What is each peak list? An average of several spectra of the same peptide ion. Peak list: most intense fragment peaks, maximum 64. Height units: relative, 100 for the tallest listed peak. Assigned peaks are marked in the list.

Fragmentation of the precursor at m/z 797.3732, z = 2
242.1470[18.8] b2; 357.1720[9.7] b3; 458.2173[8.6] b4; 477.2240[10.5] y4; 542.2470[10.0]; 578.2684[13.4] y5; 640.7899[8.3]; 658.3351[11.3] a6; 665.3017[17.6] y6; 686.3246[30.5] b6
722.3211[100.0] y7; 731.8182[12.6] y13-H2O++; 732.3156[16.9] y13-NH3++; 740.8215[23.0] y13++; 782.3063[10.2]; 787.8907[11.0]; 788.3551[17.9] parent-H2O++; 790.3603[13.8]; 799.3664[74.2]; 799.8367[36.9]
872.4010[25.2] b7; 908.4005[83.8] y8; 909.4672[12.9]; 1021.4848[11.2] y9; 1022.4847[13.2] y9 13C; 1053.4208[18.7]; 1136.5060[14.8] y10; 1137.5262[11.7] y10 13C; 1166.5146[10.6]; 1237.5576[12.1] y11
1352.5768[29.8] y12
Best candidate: IQDTDLWGSTSQDK (almost certain)
Chemical formula: C67H104N18O27; Calculated monoisotopic mass: 1592.7318 Da; Bond coverage: 10 of 13

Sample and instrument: The biological source of the sample is Zea mays. Fragmented using CID.